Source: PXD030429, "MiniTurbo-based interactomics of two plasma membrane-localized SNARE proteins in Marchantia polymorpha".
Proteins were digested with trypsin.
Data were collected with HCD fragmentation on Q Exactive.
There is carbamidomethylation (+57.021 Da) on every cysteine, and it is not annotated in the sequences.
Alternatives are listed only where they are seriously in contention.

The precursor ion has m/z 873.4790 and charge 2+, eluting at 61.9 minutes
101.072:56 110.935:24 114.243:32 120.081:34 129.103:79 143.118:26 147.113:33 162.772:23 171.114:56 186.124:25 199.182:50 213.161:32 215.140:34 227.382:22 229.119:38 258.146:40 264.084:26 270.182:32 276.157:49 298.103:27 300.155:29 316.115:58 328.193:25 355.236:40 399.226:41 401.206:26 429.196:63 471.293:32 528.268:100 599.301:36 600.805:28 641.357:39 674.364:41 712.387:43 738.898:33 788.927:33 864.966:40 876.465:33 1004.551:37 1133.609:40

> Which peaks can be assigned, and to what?
147.113 y1 +K
276.157 y2 +E
876.465 y8
1133.609 y10 +EK
738.898 y13++ +ETL
171.114 b2 +VA
270.182 b3 +V
399.226 b4 +E
129.103 y1-H2O
258.146 y2-H2O
143.118 a2
864.966 p-NH3++
300.155 AVE internal
401.206 AVET internal

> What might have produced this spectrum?
VAVETLEKTDTALVEK
Match confidence: confident, 99%

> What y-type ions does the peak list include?
y1, y2, y8, y10 and y13.

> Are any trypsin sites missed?
1, namely after K8.

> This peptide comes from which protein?
transketolase (AXG93_3340s1130, A0A176VV86), residues 204 to 219.